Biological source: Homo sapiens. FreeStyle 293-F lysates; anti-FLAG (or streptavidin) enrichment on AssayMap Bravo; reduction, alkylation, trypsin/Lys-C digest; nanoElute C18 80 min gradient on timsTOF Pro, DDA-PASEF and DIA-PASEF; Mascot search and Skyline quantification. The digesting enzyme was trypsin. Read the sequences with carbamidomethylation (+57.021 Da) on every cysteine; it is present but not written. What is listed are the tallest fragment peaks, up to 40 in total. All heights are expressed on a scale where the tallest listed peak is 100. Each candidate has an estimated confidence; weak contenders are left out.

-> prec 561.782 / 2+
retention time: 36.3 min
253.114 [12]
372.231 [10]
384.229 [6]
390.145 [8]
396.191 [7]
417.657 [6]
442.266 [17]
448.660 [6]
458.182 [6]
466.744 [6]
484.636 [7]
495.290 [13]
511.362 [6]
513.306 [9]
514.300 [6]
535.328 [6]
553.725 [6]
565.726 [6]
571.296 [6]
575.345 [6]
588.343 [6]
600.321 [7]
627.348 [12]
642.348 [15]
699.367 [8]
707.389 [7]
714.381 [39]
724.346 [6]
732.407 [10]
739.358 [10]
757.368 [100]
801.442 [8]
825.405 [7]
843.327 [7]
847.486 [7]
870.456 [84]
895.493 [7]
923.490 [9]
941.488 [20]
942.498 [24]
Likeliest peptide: KLEAAEDIAY, 99%
Molecular formula: C50H79N11O18; Explained intensity: 53%; Bond coverage: 6 of 9; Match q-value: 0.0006; Protein: Prohibitin 1 (PHB1, P35232); Residues: 240-249; Specificity: one end was not made by the enzyme
Peak assignments:
253.114 [12] [y2]
372.231 [10] [?]
384.229 [6] [?]
390.145 [8] [?]
396.191 [7] [?]
417.657 [6] [?]
442.266 [17] [b4]
448.660 [6] [?]
458.182 [6] [?]
466.744 [6] [?]
484.636 [7] [?]
495.290 [13] [b5-H2O]
511.362 [6] [?]
513.306 [9] [b5]
514.300 [6] [?]
535.328 [6] [?]
553.725 [6] [?]
565.726 [6] [?]
571.296 [6] [?]
575.345 [6] [?]
588.343 [6] [?]
600.321 [7] [?]
627.348 [12] [?]
642.348 [15] [b6]
699.367 [8] [?]
707.389 [7] [?]
714.381 [39] [?]
724.346 [6] [?]
732.407 [10] [?]
739.358 [10] [b7-H2O]
757.368 [100] [b7]
801.442 [8] [?]
825.405 [7] [?]
843.327 [7] [?]
847.486 [7] [?]
870.456 [84] [b8]
895.493 [7] [?]
923.490 [9] [b9-H2O]
941.488 [20] [b9]
942.498 [24] [?]